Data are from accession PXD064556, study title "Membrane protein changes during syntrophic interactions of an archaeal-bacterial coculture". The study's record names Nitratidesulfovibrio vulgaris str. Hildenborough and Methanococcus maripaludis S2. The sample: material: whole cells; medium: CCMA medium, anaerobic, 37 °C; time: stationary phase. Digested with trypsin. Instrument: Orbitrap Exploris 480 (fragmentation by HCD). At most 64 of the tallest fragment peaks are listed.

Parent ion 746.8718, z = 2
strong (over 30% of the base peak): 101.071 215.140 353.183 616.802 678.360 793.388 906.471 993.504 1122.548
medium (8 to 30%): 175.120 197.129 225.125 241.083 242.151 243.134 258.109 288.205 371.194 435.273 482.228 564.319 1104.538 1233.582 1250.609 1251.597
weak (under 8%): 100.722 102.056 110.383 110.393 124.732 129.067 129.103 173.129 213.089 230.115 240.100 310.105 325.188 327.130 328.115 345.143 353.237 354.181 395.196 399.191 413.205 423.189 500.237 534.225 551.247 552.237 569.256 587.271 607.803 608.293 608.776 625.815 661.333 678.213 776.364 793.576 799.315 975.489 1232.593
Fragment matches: imm(Q) at 101.071, a1 at 102.056, y1 at 175.120, a2 at 215.140, b2-H2O at 225.125, int. QE-CO at 230.115, int. QE-H2O at 240.100, int. LQ at 242.151, b2 at 243.134, int. QE at 258.109, y2 at 288.205, int. QES-H2O at 327.130, int. QES at 345.143, b3-H2O at 353.183, b3 at 371.194, y3 at 435.273, b4-H2O at 482.228, b4 at 500.237, y4 at 564.319, b5-H2O at 569.256, b5 at 587.271, y10-H2O++ at 616.802, y5-NH3 at 661.333, y5 at 678.360, y6-NH3 at 776.364, y6 at 793.388, y7 at 906.471, y8-H2O at 975.489, y8 at 993.504, y9-H2O at 1104.538, y9 at 1122.548, y10-H2O at 1232.593, y10-NH3 at 1233.582, y10 at 1250.609
Rank 1: ELQESLDNEFLR (99%)
Modifications: none | Monoisotopic mass: 1491.7205 Da | Precursor error: +5.7 ppm | Share of listed intensity explained: 85% | Protein: Iron-sulfur cluster-binding protein (DVU_3033, Q726S3) | Residues: 13-24 | Species: Nitratidesulfovibrio vulgaris | Order taken from the database: E1-L2